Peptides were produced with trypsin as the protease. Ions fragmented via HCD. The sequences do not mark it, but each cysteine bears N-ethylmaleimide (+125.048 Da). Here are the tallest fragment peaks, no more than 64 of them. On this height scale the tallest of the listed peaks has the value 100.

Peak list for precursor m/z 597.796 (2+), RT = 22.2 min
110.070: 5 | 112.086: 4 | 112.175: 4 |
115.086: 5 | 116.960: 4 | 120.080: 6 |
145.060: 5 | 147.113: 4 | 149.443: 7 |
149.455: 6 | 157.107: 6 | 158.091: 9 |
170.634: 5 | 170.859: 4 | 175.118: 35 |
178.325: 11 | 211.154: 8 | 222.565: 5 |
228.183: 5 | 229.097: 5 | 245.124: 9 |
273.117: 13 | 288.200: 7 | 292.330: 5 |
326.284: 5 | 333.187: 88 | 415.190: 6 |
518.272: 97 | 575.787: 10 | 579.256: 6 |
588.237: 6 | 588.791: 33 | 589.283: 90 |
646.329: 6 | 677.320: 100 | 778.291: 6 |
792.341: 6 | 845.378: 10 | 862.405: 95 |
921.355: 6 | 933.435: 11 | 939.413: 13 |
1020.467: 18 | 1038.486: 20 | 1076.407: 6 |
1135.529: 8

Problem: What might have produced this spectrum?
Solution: RVFDAGTDASR (0.99)

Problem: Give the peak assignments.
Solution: 112.086 = imm R-NH3, 120.080 = imm F, 157.107 = y1-H2O+, 158.091 = y1-NH3+, 175.118 = y1+, 228.183 = a2+, 245.124 = y2-NH3+, 333.187 = y3+, 518.272 = b4+, 588.791 = precursor-H2O++, 589.283 = precursor-NH3++, 646.329 = b6+, 677.320 = y7+, 792.341 = y8+, 845.378 = b8-NH3+, 862.405 = b8+, 933.435 = b9+, 939.413 = y9+, 1020.467 = b10+, 1038.486 = y10+

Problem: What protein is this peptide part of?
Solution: RHTO0S20e02454g1_1 (RHTO0S_20e02454g, A0A061BFV1, Rhodotorula toruloides), residues 155 to 165; it is shared, with other genes numbering 3.

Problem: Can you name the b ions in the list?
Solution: b4, b6, b8, b9 and b10.